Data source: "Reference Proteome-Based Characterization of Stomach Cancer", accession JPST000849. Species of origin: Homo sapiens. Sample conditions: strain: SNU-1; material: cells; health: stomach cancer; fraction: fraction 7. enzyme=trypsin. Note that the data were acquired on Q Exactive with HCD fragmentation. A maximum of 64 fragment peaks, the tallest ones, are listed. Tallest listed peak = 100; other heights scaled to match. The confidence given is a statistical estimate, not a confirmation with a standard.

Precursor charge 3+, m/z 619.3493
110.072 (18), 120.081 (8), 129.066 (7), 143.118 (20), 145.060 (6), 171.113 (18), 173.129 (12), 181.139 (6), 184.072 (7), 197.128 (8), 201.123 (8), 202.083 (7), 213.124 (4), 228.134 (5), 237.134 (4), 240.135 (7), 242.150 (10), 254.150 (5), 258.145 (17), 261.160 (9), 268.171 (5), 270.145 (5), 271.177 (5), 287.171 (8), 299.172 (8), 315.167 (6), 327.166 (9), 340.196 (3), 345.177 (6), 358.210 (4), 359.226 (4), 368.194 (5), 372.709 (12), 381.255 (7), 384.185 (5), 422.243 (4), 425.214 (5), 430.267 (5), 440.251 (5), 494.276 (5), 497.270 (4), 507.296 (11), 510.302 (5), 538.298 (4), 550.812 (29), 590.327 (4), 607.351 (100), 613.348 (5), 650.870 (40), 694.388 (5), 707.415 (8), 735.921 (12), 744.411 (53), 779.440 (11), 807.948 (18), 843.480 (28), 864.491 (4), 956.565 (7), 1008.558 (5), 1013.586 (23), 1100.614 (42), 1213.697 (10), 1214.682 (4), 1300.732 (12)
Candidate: AGLGSGLSLSGLVHPELSR(+6.02)
P(correct): 0.99
Runners-up: none
Mods: a heavy SILAC label on R19
Formula: C74[13C]6H136N24O26
Monoisotopic mass: 1855.0259 Da
Cleavages seen: 17 of 18
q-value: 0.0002
Fragment annotation: 607.351 [y5], 744.411 [y6], 1100.614 [y10], 650.870 [y12^2], 550.812 [y10^2], 843.480 [y7], 1013.586 [y9], 143.118 [internal GL-CO], 110.072 [imm. H], 171.113 [internal GL], 807.948 [y16^2], 258.145 [internal LGS], 372.709 [y6^2], 1300.732 [y12], 735.921 [y14^2], 173.129 [internal LS-CO], 507.296 [y9^2], 779.440 [y15^2], 1213.697 [y11], 242.150 [b3], 299.172 [b4], 201.123 [internal LS], 707.415 [y13^2], 381.255 [y3], 240.135 [internal LGS-H2O], 956.565 [y8], 202.083 [internal GSG], 129.066 [b2], 184.072 [internal GSG-H2O], 345.177 [internal SGLS], 315.167 [internal GLGS], 145.060 [internal GS], 181.139 [y1], 510.302 [y4], 271.177 [a4], 228.134 [internal GLG], 368.194 [b5-H2O], 613.348 [parent-H2O^3], 425.214 [b6-H2O], 268.171 [y2], 422.243 [y7^2], 538.298 [b7-H2O], 864.491 [y17^2], 237.134 [internal VH], 590.327 [y5-NH3]